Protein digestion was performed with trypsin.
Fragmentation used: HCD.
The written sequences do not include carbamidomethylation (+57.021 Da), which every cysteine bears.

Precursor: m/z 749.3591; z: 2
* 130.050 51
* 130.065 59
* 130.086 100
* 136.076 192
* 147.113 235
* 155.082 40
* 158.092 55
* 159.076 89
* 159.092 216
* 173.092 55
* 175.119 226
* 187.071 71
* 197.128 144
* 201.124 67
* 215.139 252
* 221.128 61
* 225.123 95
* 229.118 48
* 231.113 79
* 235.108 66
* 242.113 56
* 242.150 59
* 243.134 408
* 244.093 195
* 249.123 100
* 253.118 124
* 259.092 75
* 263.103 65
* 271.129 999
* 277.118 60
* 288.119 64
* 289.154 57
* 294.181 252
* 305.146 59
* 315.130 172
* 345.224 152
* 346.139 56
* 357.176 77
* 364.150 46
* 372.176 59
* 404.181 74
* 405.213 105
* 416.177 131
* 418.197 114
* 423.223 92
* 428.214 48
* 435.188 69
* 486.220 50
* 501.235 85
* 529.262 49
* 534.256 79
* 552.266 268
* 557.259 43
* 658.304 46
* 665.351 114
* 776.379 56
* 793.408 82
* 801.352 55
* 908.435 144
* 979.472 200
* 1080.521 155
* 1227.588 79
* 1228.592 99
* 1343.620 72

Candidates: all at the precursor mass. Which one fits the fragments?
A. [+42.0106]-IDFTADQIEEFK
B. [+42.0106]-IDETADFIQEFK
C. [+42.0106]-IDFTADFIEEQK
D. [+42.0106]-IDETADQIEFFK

Option A. The b and y ions that match come to 12 for A, 5 for B, 8 for C and 4 for D.

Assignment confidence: 99%
Interpreted peaks:
- 147.11: y1
- 294.18: y2
- 423.22: y3
- 552.27: y4
- 665.35: y5
- 793.41: y6
- 908.44: y7
- 979.47: y8
- 1080.52: y9
- 1227.59: y10
- 271.13: b2
- 418.20: b3
- 130.09: y1-NH3
- 405.21: y3-H2O
- 534.26: y4-H2O
- 776.38: y6-NH3
- 253.12: b2-H2O
- 501.24: b4-H2O
- 243.13: a2
- 155.08: int. TA-H2O
- 159.08: int. AD-CO
- 173.09: int. TA
- 187.07: int. AD
- 221.13: int. FT-CO
- 231.11: int. FT-H2O
- 235.11: int. DF-CO
- 242.15: int. QI
- 244.09: int. DQ
- 249.12: int. FT
- 259.09: int. EE
- 263.10: int. DF
- 277.12: int. EF
- 288.12: int. TAD
- 315.13: int. ADQ
- 346.14: int. DFT-H2O
- 357.18: int. DQI
- 364.15: int. DFT
- 372.18: int. IEE
- 416.18: int. TADQ
- 428.21: int. ADQI
- 435.19: int. DFTA
- 486.22: int. DQIE
- 1228.59: y10 iso1